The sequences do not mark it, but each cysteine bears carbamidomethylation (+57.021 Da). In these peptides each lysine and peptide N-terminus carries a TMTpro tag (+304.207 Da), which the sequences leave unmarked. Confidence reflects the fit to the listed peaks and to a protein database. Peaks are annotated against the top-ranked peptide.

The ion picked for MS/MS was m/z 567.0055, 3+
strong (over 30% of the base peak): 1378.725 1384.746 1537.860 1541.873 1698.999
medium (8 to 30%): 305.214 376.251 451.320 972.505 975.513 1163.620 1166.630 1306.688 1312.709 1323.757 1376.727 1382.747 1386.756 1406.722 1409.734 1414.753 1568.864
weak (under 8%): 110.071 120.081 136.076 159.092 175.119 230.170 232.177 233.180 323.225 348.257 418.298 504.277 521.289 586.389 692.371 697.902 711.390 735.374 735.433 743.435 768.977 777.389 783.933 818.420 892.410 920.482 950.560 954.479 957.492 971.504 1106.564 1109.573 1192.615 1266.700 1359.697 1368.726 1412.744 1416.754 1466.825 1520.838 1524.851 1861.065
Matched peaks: no assignments
Matches: no reliable match

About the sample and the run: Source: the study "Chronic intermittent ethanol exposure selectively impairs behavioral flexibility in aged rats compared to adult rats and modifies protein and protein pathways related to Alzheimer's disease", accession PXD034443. The sample was prepared from Rattus norvegicus. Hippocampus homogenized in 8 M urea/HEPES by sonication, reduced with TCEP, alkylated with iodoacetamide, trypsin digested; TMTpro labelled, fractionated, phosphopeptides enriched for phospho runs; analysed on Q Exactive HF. Conditions of this sample: material: hippocampus; time: aged (70 weeks old at start); tmt mix: ethanol gavage and water gavage rats; fraction: 8. Digested with trypsin. The instrument was Q Exactive HF.